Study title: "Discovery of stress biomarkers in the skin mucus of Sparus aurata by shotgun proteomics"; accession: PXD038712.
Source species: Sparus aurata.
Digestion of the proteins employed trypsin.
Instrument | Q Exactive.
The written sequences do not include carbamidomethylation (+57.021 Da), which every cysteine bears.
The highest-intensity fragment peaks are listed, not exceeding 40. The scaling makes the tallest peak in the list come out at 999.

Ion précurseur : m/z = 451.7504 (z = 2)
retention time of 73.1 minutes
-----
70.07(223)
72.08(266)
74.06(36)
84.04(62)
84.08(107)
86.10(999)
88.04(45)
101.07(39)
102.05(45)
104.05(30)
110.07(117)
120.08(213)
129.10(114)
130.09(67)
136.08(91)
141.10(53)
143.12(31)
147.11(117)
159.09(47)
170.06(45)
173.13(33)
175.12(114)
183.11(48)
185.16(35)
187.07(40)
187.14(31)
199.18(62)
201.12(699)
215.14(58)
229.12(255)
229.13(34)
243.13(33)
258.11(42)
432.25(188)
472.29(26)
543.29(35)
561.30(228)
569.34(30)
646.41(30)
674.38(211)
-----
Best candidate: DLLESVAR
Posterior probability: 55%
Alternative assignments: LDLEERK (confidence 40%)
Fragment matches (top candidate):
-----
70.07(223) = none
72.08(266) = immonium V
74.06(36) = none
84.04(62) = immonium E-18
84.08(107) = none
86.10(999) = immonium L/I
88.04(45) = a1
101.07(39) = none
102.05(45) = immonium E
104.05(30) = none
110.07(117) = none
120.08(213) = none
129.10(114) = none
130.09(67) = none
136.08(91) = none
141.10(53) = none
143.12(31) = none
147.11(117) = none
159.09(47) = none
170.06(45) = none
173.13(33) = none
175.12(114) = y1
183.11(48) = none
185.16(35) = none
187.07(40) = none
187.14(31) = none
199.18(62) = none
201.12(699) = a2
215.14(58) = internal-LE-28
229.12(255) = b2
229.13(34) = y2-17
243.13(33) = internal-LE
258.11(42) = none
432.25(188) = y4
472.29(26) = none
543.29(35) = y5-18
561.30(228) = y5
569.34(30) = none
646.41(30) = none
674.38(211) = y6
-----